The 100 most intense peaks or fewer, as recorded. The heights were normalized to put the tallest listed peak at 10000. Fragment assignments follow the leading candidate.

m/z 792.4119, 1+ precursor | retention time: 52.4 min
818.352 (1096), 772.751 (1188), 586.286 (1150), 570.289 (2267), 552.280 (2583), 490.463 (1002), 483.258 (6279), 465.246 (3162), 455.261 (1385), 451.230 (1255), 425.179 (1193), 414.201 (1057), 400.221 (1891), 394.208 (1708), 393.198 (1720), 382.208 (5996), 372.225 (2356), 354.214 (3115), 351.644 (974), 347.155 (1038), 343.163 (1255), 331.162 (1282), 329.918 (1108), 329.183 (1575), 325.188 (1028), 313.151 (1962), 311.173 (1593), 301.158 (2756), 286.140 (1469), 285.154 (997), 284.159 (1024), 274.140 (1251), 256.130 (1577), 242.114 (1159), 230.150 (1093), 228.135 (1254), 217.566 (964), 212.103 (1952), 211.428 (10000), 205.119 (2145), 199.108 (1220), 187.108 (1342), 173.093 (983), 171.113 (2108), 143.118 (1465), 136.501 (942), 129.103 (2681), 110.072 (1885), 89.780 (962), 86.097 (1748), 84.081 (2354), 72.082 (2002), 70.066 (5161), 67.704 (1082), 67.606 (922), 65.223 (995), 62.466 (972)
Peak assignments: 72.082 [immonium V], 86.097 [immonium L/I], 143.118 [a2], 171.113 [b2], 187.108 [y2-H2O], 205.119 [y2], 228.135 [b3], 274.140 [y3-H2O], 311.173 [b4-H2O], 329.183 [b4], 331.162 [internal-GTAT], 347.155 [internal-ATSS], 372.225 [a5], 382.208 [b5-H2O], 393.198 [y4], 400.221 [b5], 483.258 [b6-H2O], 570.289 [b7-H2O]
Potential peptides:
- GLGTATSSV	very high
Modifications: none
Calculated monoisotopic mass: 791.4025 Da
Precursor error: +2.7 ppm
Matched intensity: 36%
Backbone bonds with an ion: 5 of 8
Protein match: Transcription factor E4F1 (E4F1, Q66K89)
Organism: Homo sapiens
Observed mass: 791.405 Da

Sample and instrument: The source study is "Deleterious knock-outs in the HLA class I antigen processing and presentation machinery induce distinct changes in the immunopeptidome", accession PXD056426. The specimen is from Homo sapiens. Recorded for this sample: strain: HAP1; material: cultured cells; extract: HLA class I immunopeptides (W6/32 immunoprecipitation). Protease digestion: not performed. The peptide ions were fragmented by HCD; the mass spectrometer was Q Exactive HF.